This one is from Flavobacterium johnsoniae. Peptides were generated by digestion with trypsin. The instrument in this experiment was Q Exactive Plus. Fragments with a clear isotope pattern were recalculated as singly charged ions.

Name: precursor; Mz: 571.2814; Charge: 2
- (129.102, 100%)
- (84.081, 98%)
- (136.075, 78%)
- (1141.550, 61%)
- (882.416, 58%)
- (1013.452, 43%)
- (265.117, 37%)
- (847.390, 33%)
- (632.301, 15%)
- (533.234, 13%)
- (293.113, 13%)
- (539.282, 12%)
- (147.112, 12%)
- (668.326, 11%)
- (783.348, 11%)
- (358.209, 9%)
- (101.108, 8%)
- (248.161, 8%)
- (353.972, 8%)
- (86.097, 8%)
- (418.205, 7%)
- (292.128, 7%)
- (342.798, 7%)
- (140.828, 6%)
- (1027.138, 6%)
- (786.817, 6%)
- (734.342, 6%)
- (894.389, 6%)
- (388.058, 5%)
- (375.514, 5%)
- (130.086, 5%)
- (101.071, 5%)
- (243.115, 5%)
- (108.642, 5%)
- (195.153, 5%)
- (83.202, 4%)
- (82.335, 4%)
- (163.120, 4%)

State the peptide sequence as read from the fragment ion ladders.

The precursor m/z of 571.2814 at charge 2+ translates to a neutral mass of 1140.548 Da.

Here is the y series, read from the C-terminus and starting from water plus a proton (19.018):
y1 147.112: +128.094 = K
y2 248.161: +101.049 = T
y4 539.282: +291.121 = tentatively Q + Y, order unknown
y5 668.326: +129.044 = E
y6 783.348: +115.022 = D
y7 882.416: +99.068 = V
y8 1013.452: +131.036 = M
MH+ minus the last y ion: 128.10 = K

Putting the steps together: KMVDE(291.121 Da)TK. This is not a full sequence.

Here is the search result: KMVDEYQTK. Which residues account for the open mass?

YQ weighs 291.122, for the gap of 291.121.
Whole peptide: calculated 1140.549 Da, measured 1140.548.

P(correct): 99%
Annotated peaks:
147.112  y1 +K
248.161  y2 +T
539.282  y4 +YQ
668.326  y5 +E
783.348  y6 +D
882.416  y7 +V
1013.452  y8 +M
894.389  b7
129.102  y1-H2O
130.086  y1-NH3
358.209  y3-H2O
243.115  b2-NH3
101.108  a1
1141.550  parent
84.081  imm(K-NH3)
101.071  imm(Q)
136.075  imm(Y)